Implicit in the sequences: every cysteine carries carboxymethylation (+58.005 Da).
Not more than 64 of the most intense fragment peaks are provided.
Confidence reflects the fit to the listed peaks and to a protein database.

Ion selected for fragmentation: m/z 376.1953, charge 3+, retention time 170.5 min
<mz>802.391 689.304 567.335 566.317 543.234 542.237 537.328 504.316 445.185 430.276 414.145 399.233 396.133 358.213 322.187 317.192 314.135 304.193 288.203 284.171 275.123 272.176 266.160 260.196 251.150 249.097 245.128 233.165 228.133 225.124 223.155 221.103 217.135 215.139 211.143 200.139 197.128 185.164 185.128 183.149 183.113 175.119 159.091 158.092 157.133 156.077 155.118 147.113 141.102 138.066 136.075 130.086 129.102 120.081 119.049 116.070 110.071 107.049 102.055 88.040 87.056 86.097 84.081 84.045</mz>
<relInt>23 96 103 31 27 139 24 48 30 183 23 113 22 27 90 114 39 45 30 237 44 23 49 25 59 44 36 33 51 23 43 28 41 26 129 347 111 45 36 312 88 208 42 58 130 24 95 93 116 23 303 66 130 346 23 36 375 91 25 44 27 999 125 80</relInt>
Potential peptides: {"NIPIFPCHK": "low", "NLPIFPCHK": "low"}
The sequence fits with Ile and with Leu.
Annotation under the best match:
* 147.113 = y1 +K
* 284.171 = y2 +H
* 445.185 = y3 +C
* 542.237 = y4 +P
* 689.304 = y5 +F
* 802.391 = y6 +I
* 228.133 = b2 +NI
* 129.102 = y1-H2O
* 130.086 = y1-NH3
* 266.160 = y2-H2O
* 87.056 = a1
* 200.139 = a2
* 183.149 = int(IP-CO)
* 211.143 = int(IP)
* 217.135 = int(FP-CO)
* 245.128 = int(FP)
* 358.213 = int(PIF)
* 396.133 = int(PCH)
* 84.081 = immonium K-NH3
* 86.097 = immonium L/I
* 110.071 = immonium H
* 120.081 = immonium F

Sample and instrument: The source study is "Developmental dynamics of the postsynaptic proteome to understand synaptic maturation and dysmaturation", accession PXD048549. Species in the dataset: Callithrix jacchus and Mus musculus. Experimental condition: health: normal; time: adult; extract: postsynaptic density fraction. Proteins were digested with trypsin. Measured on Q Exactive HF-X (HCD).